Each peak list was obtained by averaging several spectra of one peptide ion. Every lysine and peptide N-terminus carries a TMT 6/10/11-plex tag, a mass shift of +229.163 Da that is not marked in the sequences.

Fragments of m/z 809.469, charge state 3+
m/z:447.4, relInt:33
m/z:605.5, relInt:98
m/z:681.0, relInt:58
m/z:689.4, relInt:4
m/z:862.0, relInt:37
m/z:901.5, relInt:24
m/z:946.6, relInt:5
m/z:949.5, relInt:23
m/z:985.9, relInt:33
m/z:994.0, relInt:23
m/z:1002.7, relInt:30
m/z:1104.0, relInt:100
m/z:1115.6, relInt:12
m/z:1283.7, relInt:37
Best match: YTEVKPALTNM[+15.9949]VSAAK, 0.90
Mods: oxidation on M11
Monoisotopic mass: 2425.3859 Da
Stretches of unproven order: Y1-L8, T9-M11, S13-A14, A15-K16
Peak identities:
m/z:447.4, relInt:33, ion:y_2
m/z:605.5, relInt:98, ion:y_4
m/z:681.0, relInt:58, ion:b_8²⁺
m/z:689.4, relInt:4, ion:unassigned
m/z:862.0, relInt:37, ion:b_11²⁺
m/z:901.5, relInt:24, ion:unassigned
m/z:946.6, relInt:5, ion:unassigned
m/z:949.5, relInt:23, ion:unassigned
m/z:985.9, relInt:33, ion:unassigned
m/z:994.0, relInt:23, ion:unassigned
m/z:1002.7, relInt:30, ion:unassigned
m/z:1104.0, relInt:100, ion:unassigned
m/z:1115.6, relInt:12, ion:unassigned
m/z:1283.7, relInt:37, ion:unassigned

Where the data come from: Organism(s): Zea mays. Ions fragmented via CID. Low-resolution MS/MS; allow 0.5 m/z on fragment masses.